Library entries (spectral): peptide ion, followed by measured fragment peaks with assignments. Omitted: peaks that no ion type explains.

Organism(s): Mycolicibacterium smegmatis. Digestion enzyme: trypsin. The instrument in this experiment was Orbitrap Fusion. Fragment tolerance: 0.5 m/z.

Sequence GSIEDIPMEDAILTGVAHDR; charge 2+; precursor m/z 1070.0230
175.1, 801 y1
240.1, 778 b3-H2O
258.0, 358 b3
369.2, 269 b4-H2O
387.3, 392 b4
427.3, 359 y3
484.2, 523 b5-H2O
498.3, 408 y4
502.2, 880 b5
654.5, 472 y6
755.5, 518 y7
762.9, 465 y14^2
819.4, 286 y15^2
868.4, 999 y8
869.5, 297 y8 iso1
981.5, 500 y9
1052.6, 805 y10
1167.6, 388 y11
1524.8, 349 y14
Confidence in the match: 0.99

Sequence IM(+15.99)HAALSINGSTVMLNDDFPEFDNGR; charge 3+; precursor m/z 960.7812
175.1, 452 y1
215.1, 246 y2-NH3
235.1, 322 b4^2
327.2, 285 b6^2
346.2, 677 y3
398.3, 248 b3
441.2, 221 a4
512.7, 491 b10^2
540.3, 258 b5
608.2, 255 y5
653.5, 311 b6
834.4, 999 y7
981.4, 594 y8
982.5, 319 y8 iso1
1096.6, 308 y9
Confidence in the match: 0.99

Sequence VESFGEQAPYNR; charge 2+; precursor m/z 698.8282
175.1, 436 y1
201.1, 999 a2
229.1, 588 b2
298.2, 123 b3-H2O
316.2, 233 b3
532.2, 133 y4-NH3 or y9-H2O^2
549.2, 994 y4
550.3, 191 y4 iso1
620.3, 541 y5
748.3, 623 y6
877.4, 183 y7
878.4, 110 y7 iso1
934.4, 807 y8
1081.6, 231 y9
1082.5, 115 y9 iso1
1168.5, 685 y10
1169.6, 211 y10 iso1
1297.6, 116 y11
Confidence in the match: 0.99